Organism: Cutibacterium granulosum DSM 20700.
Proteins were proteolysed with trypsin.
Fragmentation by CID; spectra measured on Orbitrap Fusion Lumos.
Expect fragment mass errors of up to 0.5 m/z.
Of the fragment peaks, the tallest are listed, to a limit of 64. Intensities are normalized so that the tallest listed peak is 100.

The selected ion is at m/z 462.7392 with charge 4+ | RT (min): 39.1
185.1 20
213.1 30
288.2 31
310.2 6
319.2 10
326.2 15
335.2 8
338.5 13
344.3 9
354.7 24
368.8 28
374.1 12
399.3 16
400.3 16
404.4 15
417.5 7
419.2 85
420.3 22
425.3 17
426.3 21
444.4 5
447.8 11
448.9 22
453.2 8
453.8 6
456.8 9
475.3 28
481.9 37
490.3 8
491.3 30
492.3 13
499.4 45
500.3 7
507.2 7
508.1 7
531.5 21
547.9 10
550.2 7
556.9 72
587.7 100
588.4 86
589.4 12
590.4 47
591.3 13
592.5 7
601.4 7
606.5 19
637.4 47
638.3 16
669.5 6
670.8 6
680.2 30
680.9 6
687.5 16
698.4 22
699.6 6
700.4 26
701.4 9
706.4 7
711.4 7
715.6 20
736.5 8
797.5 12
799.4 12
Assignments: [(419.2, "y3+"), (556.9, "y9++"), (637.4, "b6+"), (499.4, "y8++"), (288.2, "y2+"), (680.2, "b12++"), (368.8, "b7++"), (420.3, "y3+ 13C"), (426.3, "b8++"), (715.6, "b13++"), (606.5, "y10++"), (638.3, "b6+ 13C"), (319.2, "b6++"), (736.5, "b7+"), (706.4, "y6+"), (310.2, "a3+")]
Peptide call: TVHIGEVDYKDTAMLR
Estimated probability: 0.99
Modifications: none; Formula: C80H130N22O26S; Monoisotopic mass: 1846.9247 Da; Error: +1.6 ppm; Cleavages seen: 7 of 15; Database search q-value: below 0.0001; Measured neutral mass: 1846.928 Da; Residues the ladder does not order: T1-E6, Y9-K10, D11-T12, L15-R16